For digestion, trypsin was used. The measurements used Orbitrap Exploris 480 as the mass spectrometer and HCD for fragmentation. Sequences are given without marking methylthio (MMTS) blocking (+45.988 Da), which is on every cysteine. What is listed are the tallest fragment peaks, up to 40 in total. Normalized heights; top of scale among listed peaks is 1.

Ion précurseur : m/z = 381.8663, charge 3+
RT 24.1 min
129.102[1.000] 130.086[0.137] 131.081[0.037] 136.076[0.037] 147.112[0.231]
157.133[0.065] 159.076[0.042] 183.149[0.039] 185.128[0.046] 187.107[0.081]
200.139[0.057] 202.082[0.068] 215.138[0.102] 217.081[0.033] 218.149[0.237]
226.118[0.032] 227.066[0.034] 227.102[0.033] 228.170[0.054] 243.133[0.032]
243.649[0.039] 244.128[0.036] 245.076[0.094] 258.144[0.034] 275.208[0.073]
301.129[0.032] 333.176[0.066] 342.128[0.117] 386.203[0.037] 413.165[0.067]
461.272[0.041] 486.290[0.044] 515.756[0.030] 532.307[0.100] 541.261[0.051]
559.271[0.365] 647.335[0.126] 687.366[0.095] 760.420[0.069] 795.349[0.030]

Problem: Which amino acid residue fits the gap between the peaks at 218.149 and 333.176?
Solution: The difference is 115.027, which corresponds to aspartate (D), residue mass 115.027.

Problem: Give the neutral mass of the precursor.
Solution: By the relation M = (m/z − 1.00728) × 3, M is 1142.577 Da.

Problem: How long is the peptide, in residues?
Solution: Length: 10 residues.

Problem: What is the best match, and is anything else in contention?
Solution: IEDVKPEDAK
Assignment confidence: very strong, 99%

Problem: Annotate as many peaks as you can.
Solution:
129.102 → y1-H2O+
559.271 → y5+
218.149 → y2+
147.112 → y1+
130.086 → y1-NH3+
342.128 → int(PED)
215.138 → a2+
687.366 → y6+
413.165 → int(PEDA)
333.176 → y3+
200.139 → y2-H2O+
541.261 → y5-H2O+
243.133 → b2+
515.756 → y9++
Looks chimeric with: IASNLDAADKK [z=3] - b2+ 185.128, y2+ 275.208, b4+ 386.203, y4+ 461.272, y5+ 532.307, y6+ 647.335, y7+ 760.420